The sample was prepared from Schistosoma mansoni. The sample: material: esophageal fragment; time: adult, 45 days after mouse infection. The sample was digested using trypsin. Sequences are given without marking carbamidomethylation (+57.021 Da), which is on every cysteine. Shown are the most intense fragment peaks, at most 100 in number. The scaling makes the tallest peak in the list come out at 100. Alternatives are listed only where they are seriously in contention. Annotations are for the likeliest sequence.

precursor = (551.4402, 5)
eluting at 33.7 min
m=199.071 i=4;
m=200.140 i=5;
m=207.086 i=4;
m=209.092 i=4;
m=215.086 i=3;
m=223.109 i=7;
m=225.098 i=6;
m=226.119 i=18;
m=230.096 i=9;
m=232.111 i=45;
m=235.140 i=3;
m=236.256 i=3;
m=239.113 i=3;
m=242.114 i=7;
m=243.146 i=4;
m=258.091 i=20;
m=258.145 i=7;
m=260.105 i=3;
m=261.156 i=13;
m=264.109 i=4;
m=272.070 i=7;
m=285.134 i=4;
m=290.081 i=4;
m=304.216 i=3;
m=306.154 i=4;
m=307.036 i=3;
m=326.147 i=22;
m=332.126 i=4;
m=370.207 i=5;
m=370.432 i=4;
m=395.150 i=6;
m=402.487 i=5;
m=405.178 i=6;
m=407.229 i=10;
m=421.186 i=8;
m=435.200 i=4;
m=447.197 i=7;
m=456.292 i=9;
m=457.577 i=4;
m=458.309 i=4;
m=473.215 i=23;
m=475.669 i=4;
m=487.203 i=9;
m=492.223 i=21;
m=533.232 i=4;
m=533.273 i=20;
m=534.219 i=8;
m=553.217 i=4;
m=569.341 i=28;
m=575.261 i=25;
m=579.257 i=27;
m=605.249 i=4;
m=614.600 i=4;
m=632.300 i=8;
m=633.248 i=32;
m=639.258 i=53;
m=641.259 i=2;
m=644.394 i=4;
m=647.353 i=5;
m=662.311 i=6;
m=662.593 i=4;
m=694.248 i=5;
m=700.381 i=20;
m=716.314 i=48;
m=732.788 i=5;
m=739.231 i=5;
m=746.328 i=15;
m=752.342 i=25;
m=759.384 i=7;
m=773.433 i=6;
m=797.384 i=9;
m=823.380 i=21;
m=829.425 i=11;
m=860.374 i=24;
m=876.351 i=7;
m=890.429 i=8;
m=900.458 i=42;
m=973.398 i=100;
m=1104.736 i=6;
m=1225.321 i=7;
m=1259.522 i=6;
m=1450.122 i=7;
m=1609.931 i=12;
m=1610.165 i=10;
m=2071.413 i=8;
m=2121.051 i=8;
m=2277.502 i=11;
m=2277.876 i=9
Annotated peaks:
mz,ion
973.40,y8
716.31,y6
633.25,b5
579.26,y5
752.34,b13-H2O^2
860.37,b7
473.22,b4
326.15,b3
492.22,y4
746.33,b6
261.16,y2
487.20,y8^2
534.22,PGSYE internal
421.19,y3
876.35,y7
242.11,PGS internal
395.15,PCH internal
405.18,PGSY internal
370.21,KPGS internal
694.25,PGSYEC internal
605.25,a5
243.15,y2-H2O
553.22,PCHSA internal
Leading candidate: STHFCLNKPGSYECVPCHSACNK (0.99)
Monoisotopic mass: 2752.1614 Da | Share of listed intensity explained: 41% | Cleavages seen: 12 of 22 | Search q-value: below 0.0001 | From protein: Cysteine-rich with egf-like domains protein (A0A3Q0KQR3) | Location: 243-265 | Species: Schistosoma mansoni | Order not fixed by the main ion series: S1-H3, K8-V15, N22-K23